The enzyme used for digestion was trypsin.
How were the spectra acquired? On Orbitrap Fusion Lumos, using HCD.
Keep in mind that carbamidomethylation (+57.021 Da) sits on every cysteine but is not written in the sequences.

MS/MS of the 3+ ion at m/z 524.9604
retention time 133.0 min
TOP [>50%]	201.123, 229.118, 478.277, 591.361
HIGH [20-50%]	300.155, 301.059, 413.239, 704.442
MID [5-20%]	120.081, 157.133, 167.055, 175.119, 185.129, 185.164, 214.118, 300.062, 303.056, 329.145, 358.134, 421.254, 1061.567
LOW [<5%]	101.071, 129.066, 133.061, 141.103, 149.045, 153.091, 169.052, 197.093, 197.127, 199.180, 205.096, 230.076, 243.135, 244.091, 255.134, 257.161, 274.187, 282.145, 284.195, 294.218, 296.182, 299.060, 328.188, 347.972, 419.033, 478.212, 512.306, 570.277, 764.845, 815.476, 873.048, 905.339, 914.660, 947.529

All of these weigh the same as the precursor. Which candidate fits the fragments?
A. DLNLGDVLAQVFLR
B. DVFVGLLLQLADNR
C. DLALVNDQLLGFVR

C
Matched b and y ion counts: 2 for A, 1 for B and 13 for C.

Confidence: 0.99
Peaks accounted for:
175.119 y1 +R
274.187 y2 +V
421.254 y3 +F
478.277 y4 +G
591.361 y5 +L
296.182 y5++
704.442 y6 +L
947.529 y8 +DQ
1061.567 y9 +N
229.118 b2 +DL
300.155 b3 +A
413.239 b4 +L
512.306 b5 +V
257.161 y2-NH3
815.476 y7-NH3
282.145 b3-H2O
201.123 a2
157.133 int(LA-CO)
185.129 int(LA)
205.096 int(GF)
214.118 int(VN)
230.076 int(ND)
244.091 int(DQ)
284.195 int(ALV)
329.145 int(VND)
358.134 int(NDQ)
101.071 Q immonium
120.081 F immonium